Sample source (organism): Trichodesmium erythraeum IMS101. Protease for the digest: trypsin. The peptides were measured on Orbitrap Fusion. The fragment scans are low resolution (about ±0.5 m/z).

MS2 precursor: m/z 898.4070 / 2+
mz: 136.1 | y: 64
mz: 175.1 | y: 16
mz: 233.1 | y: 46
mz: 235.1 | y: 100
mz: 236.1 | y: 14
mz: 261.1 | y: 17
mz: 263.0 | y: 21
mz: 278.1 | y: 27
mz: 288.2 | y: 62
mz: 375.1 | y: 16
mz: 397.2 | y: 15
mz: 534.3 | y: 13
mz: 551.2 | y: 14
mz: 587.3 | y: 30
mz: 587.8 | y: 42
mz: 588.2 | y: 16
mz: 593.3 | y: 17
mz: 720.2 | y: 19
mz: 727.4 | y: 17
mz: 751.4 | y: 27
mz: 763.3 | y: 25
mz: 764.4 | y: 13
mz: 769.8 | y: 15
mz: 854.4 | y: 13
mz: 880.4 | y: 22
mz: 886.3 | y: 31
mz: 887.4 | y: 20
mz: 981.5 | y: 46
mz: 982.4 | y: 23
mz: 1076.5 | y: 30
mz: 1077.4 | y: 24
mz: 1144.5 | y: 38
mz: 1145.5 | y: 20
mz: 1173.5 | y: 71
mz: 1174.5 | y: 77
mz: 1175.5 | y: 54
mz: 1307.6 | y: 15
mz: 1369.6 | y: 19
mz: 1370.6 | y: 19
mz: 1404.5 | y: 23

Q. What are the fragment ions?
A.
551.2	y4
751.4	y6 +AE
880.4	y7 +E
981.5	y8 +T
1144.5	y9 +Y
1307.6	y10 +Y
1404.5	y11 +P
263.0	b2 +DF
534.3	y4-NH3
375.1	b3-NH3
235.1	a2
136.1	imm(Y)
982.4	y8 13C
1145.5	y9 13C

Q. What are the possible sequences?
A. DFEPYYTEAEQLYK [99%]

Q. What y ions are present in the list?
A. y4, y6, y7, y8, y9, y10 and y11.

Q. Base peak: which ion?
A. m/z 235.1, ion a2, the first 2 residues (DF), charge 1+, minus CO.

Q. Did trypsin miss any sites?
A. No missed cleavages.